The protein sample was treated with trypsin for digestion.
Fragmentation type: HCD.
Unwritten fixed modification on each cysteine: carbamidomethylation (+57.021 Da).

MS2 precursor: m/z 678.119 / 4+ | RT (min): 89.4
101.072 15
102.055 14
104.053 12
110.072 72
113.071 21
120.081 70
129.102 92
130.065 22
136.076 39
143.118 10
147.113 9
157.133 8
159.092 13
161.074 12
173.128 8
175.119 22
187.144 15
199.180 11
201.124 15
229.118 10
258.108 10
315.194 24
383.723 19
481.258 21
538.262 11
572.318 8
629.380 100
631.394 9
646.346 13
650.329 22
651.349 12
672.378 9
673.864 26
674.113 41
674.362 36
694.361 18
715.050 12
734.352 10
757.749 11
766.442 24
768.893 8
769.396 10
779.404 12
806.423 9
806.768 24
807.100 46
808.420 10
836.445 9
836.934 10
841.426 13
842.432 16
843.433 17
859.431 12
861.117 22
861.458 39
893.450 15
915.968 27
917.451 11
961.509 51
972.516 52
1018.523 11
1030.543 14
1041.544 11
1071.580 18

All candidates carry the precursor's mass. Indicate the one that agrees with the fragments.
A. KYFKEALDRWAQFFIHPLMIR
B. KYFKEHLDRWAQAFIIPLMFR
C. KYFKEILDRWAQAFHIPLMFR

Which one? A, KYFKEALDRWAQFFIHPLMIR. Matching the b and y ions to the spectrum gives 15 for A, 5 for B and 6 for C.

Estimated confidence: firm, 99%
Explained peaks: [(101.07, "imm Q"), (102.06, "imm E"), (104.05, "imm M"), (110.07, "imm H"), (120.08, "imm F"), (136.08, "imm Y"), (159.09, "imm W"), (175.12, "y1"), (201.12, "int. LD-CO"), (229.12, "int. LD"), (315.19, "y5^2"), (383.72, "y6^2"), (572.32, "y13^3"), (629.38, "y5"), (673.86, "p-NH3^4"), (674.11, "p-NH3^4 iso1"), (674.36, "p-NH3^4 iso2"), (694.36, "b16^3"), (715.05, "y17^3"), (757.75, "y18^3"), (766.44, "y6"), (768.89, "b12^2"), (769.40, "b12^2 iso1"), (806.77, "y19^3"), (807.10, "y19^3 iso1"), (842.43, "b13^2"), (861.12, "y20^3"), (861.46, "y20^3 iso1"), (915.97, "b14^2"), (972.52, "b15^2")]